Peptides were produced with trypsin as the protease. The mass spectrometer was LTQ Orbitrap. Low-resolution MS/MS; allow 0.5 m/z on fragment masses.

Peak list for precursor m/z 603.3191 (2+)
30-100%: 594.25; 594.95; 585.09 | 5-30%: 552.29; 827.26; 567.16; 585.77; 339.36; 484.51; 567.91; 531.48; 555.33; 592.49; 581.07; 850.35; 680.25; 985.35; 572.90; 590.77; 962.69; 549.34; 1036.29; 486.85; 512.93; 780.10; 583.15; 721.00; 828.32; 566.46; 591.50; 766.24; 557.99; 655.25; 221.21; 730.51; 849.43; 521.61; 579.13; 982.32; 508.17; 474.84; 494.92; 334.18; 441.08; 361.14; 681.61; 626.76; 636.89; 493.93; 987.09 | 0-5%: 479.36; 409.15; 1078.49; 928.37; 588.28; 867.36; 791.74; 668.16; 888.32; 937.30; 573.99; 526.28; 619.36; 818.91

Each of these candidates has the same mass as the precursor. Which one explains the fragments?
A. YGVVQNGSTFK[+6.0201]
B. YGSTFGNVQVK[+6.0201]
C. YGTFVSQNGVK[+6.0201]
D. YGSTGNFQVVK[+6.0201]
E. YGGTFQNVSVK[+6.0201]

E, which is YGGTFQNVSVK[+6.0201].

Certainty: 99%
Assigned peaks: {"594.25": "p-H2O++", "552.29": "y5", "827.26": "y7", "339.36": "y3", "850.35": "b8-NH3", "680.25": "y6", "985.35": "y9", "1036.29": "b10-NH3", "828.32": "y7 M+1", "508.17": "b5-H2O", "361.14": "b4-H2O", "928.37": "y8", "867.36": "b8", "937.30": "b9-NH3", "526.28": "b5"}